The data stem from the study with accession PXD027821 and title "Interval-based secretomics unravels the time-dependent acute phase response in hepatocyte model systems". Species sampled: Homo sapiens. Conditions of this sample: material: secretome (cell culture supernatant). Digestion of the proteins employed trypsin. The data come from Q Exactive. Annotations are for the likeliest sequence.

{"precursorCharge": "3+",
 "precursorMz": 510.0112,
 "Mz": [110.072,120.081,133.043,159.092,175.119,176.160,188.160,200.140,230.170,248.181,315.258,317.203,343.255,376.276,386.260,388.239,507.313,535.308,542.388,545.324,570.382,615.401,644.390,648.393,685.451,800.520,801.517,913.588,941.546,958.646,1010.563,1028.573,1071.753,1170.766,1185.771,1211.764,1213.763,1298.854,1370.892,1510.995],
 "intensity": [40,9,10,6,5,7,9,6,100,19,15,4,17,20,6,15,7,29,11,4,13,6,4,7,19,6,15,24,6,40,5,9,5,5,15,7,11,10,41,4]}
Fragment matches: 376.276 y1 +K(tmt), 958.646 y4 +PQK(tmt), 1185.771 y6 +NL, 343.255 b1 +(tmt)-I, 570.382 b3 +NL, 315.258 a1, 542.388 a3, 230.170 cleaved tag
Candidate: (tmt)-INLPQK(tmt)K(tmt) (0.75)